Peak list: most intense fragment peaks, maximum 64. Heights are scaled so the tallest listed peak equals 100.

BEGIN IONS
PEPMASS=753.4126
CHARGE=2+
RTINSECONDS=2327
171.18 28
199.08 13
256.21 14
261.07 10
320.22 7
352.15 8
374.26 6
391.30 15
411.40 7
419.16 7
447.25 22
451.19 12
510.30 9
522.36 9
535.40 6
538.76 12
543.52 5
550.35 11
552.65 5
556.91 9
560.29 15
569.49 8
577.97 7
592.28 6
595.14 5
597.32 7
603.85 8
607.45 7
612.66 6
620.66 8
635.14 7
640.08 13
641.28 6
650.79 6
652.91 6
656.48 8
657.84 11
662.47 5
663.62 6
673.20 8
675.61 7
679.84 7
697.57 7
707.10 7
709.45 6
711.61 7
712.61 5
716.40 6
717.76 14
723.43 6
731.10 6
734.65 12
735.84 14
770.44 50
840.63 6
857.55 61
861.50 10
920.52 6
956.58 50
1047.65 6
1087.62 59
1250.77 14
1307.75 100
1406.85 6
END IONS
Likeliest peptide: VVGYMVSPLLWNK
Probability correct: 0.99
Mods: none; Formula: C72H112N16O17S; Error: -0.4 ppm; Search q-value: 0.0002; Measured neutral mass: 1504.811 Da; Residues whose order the peaks leave open: P8-L9, N12-K13
Assigned peaks: a_2 171.18; b_2 199.08; b_3 256.21; y_2 261.07; a_4 391.30; b_4 419.16; y_3 447.25; a_5 522.36; b_5 550.35; y_4 560.29; y_5-NH3 656.48; y_6 770.44; y_7 857.55; y_8 956.58; y_9 1087.62; y_10 1250.77; y_11 1307.75; y_12 1406.85

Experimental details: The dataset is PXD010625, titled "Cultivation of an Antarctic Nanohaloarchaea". The sample was digested using trypsin. The mass spectrometer was Orbitrap Fusion Lumos. Fragments were measured at unit resolution, so match them within 0.5 m/z.